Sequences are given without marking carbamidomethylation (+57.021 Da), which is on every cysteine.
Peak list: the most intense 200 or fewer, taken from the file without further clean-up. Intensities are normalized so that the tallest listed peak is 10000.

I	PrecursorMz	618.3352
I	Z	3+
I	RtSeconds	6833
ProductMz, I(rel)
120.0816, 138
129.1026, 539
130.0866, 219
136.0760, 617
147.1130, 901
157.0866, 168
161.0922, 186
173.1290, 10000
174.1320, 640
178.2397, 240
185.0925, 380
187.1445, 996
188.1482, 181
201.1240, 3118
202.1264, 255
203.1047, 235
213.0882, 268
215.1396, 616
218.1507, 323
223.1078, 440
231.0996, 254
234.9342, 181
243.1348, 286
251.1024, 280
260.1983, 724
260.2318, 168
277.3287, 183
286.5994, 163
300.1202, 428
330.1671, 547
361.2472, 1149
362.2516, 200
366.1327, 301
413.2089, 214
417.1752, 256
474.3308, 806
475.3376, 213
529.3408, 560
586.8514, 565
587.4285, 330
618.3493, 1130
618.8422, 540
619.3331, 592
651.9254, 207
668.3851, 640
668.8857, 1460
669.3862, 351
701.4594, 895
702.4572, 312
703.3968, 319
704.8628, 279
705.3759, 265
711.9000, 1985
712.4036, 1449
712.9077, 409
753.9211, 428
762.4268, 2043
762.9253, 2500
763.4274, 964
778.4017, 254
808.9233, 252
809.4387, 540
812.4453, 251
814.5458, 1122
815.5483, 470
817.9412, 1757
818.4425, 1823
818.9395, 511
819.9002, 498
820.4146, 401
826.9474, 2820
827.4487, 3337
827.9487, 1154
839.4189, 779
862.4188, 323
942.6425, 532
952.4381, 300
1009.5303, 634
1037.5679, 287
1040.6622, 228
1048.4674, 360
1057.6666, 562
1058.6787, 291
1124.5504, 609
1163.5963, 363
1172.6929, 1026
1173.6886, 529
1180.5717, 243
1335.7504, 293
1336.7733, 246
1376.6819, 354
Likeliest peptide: SLETSYDDKLNILTIK (very high)
Error: +0.4 ppm
Matched intensity: 78%
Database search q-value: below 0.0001
From protein: Puromycin-sensitive aminopeptidase (pam-1, Q4TT88)
Protein positions: 143-158
Protein's organism: Caenorhabditis elegans
Annotation:
- y1-18, 129.1026
- y1-17, 130.0866
- Imm-Y, 136.0760
- y1, 147.1130
- a2, 173.1290
- a2 M+1, 174.1320
- internal-LT-28, 187.1445
- internal-LT-28 M+1, 188.1482
- b2, 201.1240
- b2 M+1, 202.1264
- internal-ET-28, 203.1047
- internal-ET-18, 213.0882
- internal-LT, 215.1396
- internal-SY-28, 223.1078
- internal-ET, 231.0996
- internal-LE, 243.1348
- internal-SY, 251.1024
- y2, 260.1983
- b3, 330.1671
- y3, 361.2472
- y3 M+1, 362.2516
- internal-SYD, 366.1327
- b4-18, 413.2089
- y4, 474.3308
- y4 M+1, 475.3376
- y9^2, 529.3408
- y10^2, 586.8514
- y11^2, 668.3851
- y6, 701.4594
- y6 M+1, 702.4572
- y12^2, 711.9000
- y12^2 M+1, 712.4036
- y12^2 M+2, 712.9077
- y13-17^2, 753.9211
- y13^2, 762.4268
- y13^2 M+1, 762.9253
- y13^2 M+2, 763.4274
- y7, 814.5458
- y7 M+1, 815.5483
- y14-18^2, 817.9412
- y14-18^2 M+1, 818.4425
- y14-18^2 M+2, 818.9395
- y14^2, 826.9474
- y14^2 M+1, 827.4487
- y14^2 M+2, 827.9487
- y8, 942.6425
- y9, 1057.6666
- y9 M+1, 1058.6787
- y10, 1172.6929
- y10 M+1, 1173.6886
- y11, 1335.7504

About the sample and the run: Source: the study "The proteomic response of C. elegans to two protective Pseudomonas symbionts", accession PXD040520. organism=Caenorhabditis elegans. Sample conditions: material: whole body; genotype: wild type; treatment: Escherichia coli OP50 (control); time: 12 h post L4 (young adult); medium: peptone-free medium plates. Digestion of the proteins employed trypsin. Instrument used: Orbitrap Fusion Lumos. Fragmentation used: HCD.